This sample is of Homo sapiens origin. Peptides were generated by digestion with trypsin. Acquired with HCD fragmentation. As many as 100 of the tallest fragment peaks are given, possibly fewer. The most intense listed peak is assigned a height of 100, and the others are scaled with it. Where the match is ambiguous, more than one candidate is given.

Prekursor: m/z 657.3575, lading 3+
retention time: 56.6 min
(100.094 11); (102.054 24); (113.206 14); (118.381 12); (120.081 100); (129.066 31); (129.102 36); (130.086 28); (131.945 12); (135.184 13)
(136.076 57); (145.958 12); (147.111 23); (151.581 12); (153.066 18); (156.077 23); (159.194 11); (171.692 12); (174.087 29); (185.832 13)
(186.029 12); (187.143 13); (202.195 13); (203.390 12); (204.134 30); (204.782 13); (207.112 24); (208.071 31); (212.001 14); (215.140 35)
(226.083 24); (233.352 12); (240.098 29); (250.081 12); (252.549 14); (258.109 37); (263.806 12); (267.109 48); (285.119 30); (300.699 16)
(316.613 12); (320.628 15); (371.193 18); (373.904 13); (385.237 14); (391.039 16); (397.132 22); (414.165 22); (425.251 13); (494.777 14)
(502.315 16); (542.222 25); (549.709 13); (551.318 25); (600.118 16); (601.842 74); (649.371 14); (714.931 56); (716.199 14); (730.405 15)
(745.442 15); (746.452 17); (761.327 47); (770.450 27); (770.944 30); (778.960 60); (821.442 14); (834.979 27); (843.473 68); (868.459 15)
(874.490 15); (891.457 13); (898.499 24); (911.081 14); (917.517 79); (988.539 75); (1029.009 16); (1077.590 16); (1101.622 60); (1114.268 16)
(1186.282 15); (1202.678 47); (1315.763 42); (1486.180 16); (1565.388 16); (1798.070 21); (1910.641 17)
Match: (ac)-NQEQLLTLASILREDGK - 0.99
Mods: acetylation on the N-terminus; Intensity explained: 51%; From protein: Heme-binding protein 2 (HEBP2, Q9Y5Z4); Position in protein: 151-167; Neutral mass: 1969.051 Da; Order not fixed by the main ion series: N1-Q2, S10-D15
Peak labels: y8 at 917.517 | y9 at 988.539 | y11(2+) at 601.842 | y15(2+) at 843.473 | y14(2+) at 778.960 | y10 at 1101.622 | y13(2+) at 714.931 | b2-18 at 267.109 | y11 at 1202.678 | y12 at 1315.763 | int. QE at 258.109 | y1-18 at 129.102 | int. LT at 215.140 | a1 at 129.066 | b2 at 285.119 | y2 at 204.134 | int. QE-18 at 240.098 | y1-17 at 130.086 | y14-17(2+) at 770.450 | y10(2+) at 551.318 | b4 at 542.222 | y16-18(2+) at 898.499 | imm. E at 102.054 | y1 at 147.111 | b3 at 414.165 | b3-17 at 397.132 | int. EQL at 371.193 | y9(2+) at 494.777 | y12-18(2+) at 649.371 | int. LT-28 at 187.143